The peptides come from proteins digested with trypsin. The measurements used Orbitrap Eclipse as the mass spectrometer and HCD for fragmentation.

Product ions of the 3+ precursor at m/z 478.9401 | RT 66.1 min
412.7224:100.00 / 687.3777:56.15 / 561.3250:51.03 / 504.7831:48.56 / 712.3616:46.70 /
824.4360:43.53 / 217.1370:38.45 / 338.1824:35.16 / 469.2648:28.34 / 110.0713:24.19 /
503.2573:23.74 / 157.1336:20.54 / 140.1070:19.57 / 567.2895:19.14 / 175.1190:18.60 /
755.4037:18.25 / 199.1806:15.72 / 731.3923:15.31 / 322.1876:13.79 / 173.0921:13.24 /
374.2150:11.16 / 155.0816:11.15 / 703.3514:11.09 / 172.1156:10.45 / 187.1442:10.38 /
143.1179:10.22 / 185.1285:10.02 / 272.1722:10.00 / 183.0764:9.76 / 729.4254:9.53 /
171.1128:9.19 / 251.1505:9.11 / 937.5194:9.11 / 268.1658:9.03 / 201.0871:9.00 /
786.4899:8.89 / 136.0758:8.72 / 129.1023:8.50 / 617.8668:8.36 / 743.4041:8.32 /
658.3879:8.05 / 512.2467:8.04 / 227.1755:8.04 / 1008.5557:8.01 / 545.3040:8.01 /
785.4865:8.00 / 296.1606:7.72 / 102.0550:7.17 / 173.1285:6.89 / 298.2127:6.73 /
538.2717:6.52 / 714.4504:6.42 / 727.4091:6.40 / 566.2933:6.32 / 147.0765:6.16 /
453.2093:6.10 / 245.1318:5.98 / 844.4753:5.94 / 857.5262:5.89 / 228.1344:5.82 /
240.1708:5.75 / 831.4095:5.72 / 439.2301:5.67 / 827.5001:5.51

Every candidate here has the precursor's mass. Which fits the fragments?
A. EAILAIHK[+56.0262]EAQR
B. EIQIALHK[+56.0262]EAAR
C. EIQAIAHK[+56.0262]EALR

Pick A, EAILAIHK[+56.0262]EAQR.

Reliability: good, 90%
Explained peaks: 175.12: y(1), 374.22: y(3), 503.26: y(4), 687.38: y(5), 824.44: y(6), 412.72: y(6)²⁺, 937.52: y(7), 469.26: y(7)²⁺, 1008.56: y(8), 504.78: y(8)²⁺, 561.33: y(9)²⁺, 617.87: y(10)²⁺, 201.09: b(2), 183.08: b(2)-H2O, 296.16: b(3)-H2O, 102.06: a(1), 173.09: a(2), 157.13: int(AI-CO), 185.13: int(AI), 199.18: int(IL-CO), 227.18: int(IL), 251.15: int(IH), 298.21: int(AIL), 322.19: int(HK[+56.0262]), 110.07: immonium H